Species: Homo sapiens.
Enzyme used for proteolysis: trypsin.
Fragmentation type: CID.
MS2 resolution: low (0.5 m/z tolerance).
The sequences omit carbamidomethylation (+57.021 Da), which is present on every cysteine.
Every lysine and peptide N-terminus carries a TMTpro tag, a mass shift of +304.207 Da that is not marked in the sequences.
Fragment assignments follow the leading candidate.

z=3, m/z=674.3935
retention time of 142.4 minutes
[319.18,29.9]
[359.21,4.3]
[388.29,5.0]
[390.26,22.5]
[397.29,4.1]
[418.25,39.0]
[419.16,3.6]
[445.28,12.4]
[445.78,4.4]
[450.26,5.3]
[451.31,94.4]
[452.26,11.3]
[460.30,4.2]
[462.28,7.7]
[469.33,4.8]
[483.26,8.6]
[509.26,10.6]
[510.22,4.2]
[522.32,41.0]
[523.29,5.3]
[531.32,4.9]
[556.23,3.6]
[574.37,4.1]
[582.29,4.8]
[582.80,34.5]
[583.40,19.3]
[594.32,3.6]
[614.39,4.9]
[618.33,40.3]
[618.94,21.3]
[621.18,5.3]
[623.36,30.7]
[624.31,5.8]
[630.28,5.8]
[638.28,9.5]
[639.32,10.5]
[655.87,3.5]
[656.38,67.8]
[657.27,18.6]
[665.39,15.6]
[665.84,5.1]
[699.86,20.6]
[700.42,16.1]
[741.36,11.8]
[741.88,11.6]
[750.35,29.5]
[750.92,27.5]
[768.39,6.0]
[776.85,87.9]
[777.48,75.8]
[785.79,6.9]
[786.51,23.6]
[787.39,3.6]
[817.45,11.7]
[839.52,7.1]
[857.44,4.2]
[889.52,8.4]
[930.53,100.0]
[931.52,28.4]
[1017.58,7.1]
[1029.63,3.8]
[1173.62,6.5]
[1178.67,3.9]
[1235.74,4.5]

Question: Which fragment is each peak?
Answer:
451.31 → y_1
522.32 → y_2
623.36 → y_3
786.51 → y_4
857.44 → y_5
509.26 → b_2
889.52 → b_6
445.28 → b_6^2
1017.58 → b_7
582.80 → b_8^2
1235.74 → b_9
618.33 → b_9^2
699.86 → b_10^2
750.35 → b_11^2
768.39 → y_4-H2O
839.52 → y_5-H2O
614.39 → y_8-H2O^2
741.36 → b_11-H2O^2
776.85 → b_12-H2O^2
452.26 → y_1 M+1
510.22 → b_2 M+1
523.29 → y_2 M+1
624.31 → y_3 M+1
787.39 → y_4 M+1

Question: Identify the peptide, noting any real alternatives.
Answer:
  GFGPLLQFAYTAK (prob. 99%)

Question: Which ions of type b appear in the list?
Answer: b2, b6, b7, b8, b9, b10 and b11.